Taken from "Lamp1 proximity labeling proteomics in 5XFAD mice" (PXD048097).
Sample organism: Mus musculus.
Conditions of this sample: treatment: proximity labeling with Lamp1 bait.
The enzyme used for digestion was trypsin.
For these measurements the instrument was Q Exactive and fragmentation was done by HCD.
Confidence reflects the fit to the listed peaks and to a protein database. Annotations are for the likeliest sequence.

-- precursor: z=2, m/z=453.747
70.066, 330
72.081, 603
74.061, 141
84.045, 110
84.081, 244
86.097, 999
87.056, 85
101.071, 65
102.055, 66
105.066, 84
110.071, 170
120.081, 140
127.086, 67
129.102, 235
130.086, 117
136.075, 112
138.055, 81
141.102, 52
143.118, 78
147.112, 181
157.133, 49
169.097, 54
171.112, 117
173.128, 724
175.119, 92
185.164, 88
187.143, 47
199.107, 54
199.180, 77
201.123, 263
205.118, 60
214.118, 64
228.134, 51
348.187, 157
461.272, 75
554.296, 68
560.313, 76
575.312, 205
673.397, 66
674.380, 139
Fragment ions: 147.112 (y1 +K) | 201.123 (b2 +LS) | 129.102 (y1-H2O) | 130.086 (y1-NH3) | 228.134 (b5-H2O++) | 173.128 (a2) | 74.061 (imm T) | 84.045 (imm E-H2O) | 84.081 (imm K-NH3) | 86.097 (imm L/I) | 102.055 (imm E)
Putative peptide: LSGKSETGK (55%)
Observed mass: 905.479 Da